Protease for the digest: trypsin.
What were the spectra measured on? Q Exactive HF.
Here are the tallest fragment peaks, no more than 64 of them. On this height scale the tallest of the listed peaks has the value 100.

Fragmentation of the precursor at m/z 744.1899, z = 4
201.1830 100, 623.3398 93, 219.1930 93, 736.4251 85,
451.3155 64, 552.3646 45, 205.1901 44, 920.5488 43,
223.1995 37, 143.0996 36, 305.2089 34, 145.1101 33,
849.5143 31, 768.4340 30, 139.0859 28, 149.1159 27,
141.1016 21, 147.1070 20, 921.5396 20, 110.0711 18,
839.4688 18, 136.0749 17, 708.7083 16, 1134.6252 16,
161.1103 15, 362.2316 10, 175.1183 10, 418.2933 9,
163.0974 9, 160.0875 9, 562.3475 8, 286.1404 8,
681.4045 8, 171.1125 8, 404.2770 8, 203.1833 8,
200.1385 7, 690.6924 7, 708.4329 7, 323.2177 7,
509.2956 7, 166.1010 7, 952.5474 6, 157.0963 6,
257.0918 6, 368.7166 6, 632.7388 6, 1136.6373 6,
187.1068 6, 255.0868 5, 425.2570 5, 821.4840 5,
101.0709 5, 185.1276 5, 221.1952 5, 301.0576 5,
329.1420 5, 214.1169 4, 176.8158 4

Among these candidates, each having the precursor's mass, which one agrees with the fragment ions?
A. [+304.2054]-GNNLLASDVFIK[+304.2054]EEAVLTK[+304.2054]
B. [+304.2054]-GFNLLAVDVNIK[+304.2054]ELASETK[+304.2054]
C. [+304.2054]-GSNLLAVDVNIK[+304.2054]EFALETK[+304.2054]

B
Totals of matched b and y ions: 3 for A, 13 for B and 4 for C.

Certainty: very high
Fragment ions: y1 451.32, y2 552.36, y3 681.40, y4 768.43, y5 839.47, y6 952.55, b1 362.23, b2 509.30, b3 623.34, b4 736.43, b5 849.51, b6 920.55, b8 1134.63, a4 708.43, int. AVD 286.14, int. DVN 329.14, whole tag 305.21